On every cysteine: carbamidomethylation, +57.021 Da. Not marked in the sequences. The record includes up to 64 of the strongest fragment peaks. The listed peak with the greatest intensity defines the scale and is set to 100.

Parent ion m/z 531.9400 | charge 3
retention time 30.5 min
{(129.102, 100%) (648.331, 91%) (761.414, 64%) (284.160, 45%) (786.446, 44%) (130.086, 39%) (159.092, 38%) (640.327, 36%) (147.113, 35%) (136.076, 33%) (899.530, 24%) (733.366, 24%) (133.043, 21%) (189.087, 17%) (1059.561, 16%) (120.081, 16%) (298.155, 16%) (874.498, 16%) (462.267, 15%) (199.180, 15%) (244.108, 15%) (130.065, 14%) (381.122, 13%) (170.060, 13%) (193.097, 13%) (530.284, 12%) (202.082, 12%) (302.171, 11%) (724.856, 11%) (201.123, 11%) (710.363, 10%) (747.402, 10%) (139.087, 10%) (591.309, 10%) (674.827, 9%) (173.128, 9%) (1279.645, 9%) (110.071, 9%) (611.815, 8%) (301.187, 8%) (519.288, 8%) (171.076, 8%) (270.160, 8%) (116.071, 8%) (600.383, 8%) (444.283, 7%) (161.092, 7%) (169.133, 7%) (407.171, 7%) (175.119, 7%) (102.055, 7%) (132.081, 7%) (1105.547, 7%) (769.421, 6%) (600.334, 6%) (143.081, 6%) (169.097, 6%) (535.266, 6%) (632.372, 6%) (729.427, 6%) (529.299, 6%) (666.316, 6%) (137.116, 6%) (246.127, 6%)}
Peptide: KWGYCLGERPTVK
How sure: probable
Modified residues: only the fixed ones
Formula: C72H112N20O19S
Calculated mass: 1592.8133 Da
Mass error: -9.5 ppm
Matched intensity: 50%
Protein match: Ribonucleases P/MRP protein subunit POP1 (POP1, Q99575)
Protein positions: 217-229
Neutral mass: 1592.798 Da
Stretches of unproven order: P10-T11
Peak labels: 129.102 is y1-H2O, 786.446 is y7, 130.086 is y1-NH3, 159.092 is W immonium, 640.327 is y11^2, 147.113 is y1, 136.076 is Y immonium, 899.530 is y8, 733.366 is y12^2, 133.043 is C(cam) immonium, 1059.561 is y9, 298.155 is b2-NH3, 381.122 is int(GYC), 530.284 is y9^2, 724.856 is y12-NH3^2, 674.827 is b11^2, 1279.645 is y11, 611.815 is y10^2, 600.383 is y5, 444.283 is y4, 407.171 is int(WGY), 102.055 is E immonium, 769.421 is y7-NH3, 535.266 is b4, 729.427 is y6, 666.316 is b11-NH3^2

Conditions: Sample source (organism): Homo sapiens. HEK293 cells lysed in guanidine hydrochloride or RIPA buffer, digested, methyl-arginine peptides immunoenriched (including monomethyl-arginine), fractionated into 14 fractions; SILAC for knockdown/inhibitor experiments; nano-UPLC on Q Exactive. Sample conditions: strain: HEK293; material: cells; extract: total proteome; method: SILAC labelling; fraction: 08. Cleavage enzyme: trypsin. Note that fragmentation was by HCD.